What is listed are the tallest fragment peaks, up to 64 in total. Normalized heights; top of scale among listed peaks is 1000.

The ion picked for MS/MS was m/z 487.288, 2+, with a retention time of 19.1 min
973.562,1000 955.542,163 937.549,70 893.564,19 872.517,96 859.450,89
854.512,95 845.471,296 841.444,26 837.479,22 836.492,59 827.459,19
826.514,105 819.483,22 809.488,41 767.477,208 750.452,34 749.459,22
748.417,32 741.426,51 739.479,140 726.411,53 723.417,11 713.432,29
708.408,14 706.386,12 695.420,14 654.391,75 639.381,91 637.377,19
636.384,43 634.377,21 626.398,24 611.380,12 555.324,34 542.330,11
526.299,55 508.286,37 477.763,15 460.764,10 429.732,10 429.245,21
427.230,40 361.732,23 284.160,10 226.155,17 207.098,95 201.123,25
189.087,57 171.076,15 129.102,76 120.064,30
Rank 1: KPNSKVLST, probability 0.99
Mods: none
Formula: C42H76N12O14
Calculated monoisotopic mass: 972.5604 Da
Share of listed intensity explained: 72%
Cleavages seen: 8 of 8
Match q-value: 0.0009
From protein: Proline-rich protein 11 (PRR11, Q96HE9)
Location: 271-279
Protein's organism: Homo sapiens
Peak annotations:
120.064,y1
189.087,y2-H2O
207.098,y2
226.155,b2
427.230,b4
429.245,internal NSKV
526.299,internal PNSKV
555.324,b5
626.398,a6
634.377,y6
636.384,b6-H2O
639.381,internal PNSKVL
654.391,b6
739.479,a7
748.417,y7
750.452,b7-NH3
767.477,b7
826.514,a8
827.459,y8-H2O
836.492,b8-H2O
837.479,b8-NH3
845.471,y8
854.512,b8
973.562,precursor

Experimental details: Material from Homo sapiens was analysed. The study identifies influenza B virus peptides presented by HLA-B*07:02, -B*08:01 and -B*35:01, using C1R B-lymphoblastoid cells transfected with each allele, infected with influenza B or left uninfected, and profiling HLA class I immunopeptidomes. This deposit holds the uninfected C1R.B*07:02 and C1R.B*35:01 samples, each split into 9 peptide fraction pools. Sample details: strain: C1R.B*07:02; material: B-lymphoblastoid cells; genotype: transfected with HLA-B*07:02; treatment: uninfected; extract: HLA class I peptides immunopurified with W6/32 antibody; fraction: pool 6. Peptides analyzed as is, no protease digest. Note that the instrument was Q Exactive.